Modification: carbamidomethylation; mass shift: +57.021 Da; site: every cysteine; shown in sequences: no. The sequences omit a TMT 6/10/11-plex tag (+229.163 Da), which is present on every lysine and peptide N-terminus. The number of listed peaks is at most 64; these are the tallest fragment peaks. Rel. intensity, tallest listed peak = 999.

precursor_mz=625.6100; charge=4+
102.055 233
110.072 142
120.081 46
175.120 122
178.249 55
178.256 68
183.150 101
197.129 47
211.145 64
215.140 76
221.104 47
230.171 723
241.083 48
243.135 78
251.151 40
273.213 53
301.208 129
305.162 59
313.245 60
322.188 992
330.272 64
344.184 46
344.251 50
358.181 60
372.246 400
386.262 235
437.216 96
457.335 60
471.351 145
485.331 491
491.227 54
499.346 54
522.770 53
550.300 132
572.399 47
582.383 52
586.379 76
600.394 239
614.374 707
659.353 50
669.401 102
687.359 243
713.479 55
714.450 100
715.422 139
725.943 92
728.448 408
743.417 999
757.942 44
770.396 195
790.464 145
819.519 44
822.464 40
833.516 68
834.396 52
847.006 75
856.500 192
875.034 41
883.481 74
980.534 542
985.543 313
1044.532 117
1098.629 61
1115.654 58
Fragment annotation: 175.12 (y1); 322.19 (y2); 437.22 (y3); 550.30 (y4); 687.36 (y5); 344.18 (y5^2+); 834.40 (y6); 1044.53 (y8); 522.77 (y8^2+); 757.94 (y10^2+); 822.46 (y11^2+); 301.21 (b1); 372.25 (b2); 485.33 (b3); 614.37 (b4); 743.42 (b5); 856.50 (b6); 985.54 (b7); 1098.63 (b8); 728.45 (b9^2+); 833.52 (b11^2+); 305.16 (y2-NH3); 770.40 (y6-CH4SO); 883.48 (y7-CH4SO); 980.53 (y8-CH4SO); 725.94 (y10-CH4SO^2+); 790.46 (y11-CH4SO^2+); 273.21 (a1); 344.25 (a2); 457.34 (a3); 586.38 (a4); 715.42 (a5); 183.15 (internal PI-CO); 211.15 (internal PI); 215.14 (internal LE-CO); 243.14 (internal LE); 251.15 (internal HL); 358.18 (internal PIM[Oxidation]); 471.35 (internal LK); 582.38 (internal ELK-H2O); 600.39 (internal ELK); 713.48 (internal LELK); 102.06 (Imm-E); 110.07 (Imm-H); 120.08 (Imm-F); 230.17 (cleaved tag)
Peptide: AALEQ[Deamidated]LELKPIM[Oxidation]HLDFR - 0.99
Precursor error: +5.4 ppm
Protein: Nicotinate-nucleotide--dimethylbenzimidazole phosphoribosyltransferase (cobT, B8G2F3)
Neutral mass: 2498.411 Da
Stretches of unproven order: P10-I11

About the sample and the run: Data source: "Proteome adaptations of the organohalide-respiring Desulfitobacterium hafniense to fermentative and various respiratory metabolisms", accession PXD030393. Species: Desulfitobacterium hafniense DCB-2. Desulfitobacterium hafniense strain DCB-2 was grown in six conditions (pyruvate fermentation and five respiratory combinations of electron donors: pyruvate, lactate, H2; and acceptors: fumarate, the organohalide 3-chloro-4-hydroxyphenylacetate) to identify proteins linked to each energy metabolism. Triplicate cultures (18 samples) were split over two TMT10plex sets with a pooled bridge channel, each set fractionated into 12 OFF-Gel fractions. The sample: strain: DCB-2; material: cells; extract: OFF-Gel peptide fraction; fraction: 03. Peptides were generated by digestion with trypsin. Instrument: Orbitrap Fusion Lumos (fragmentation by HCD).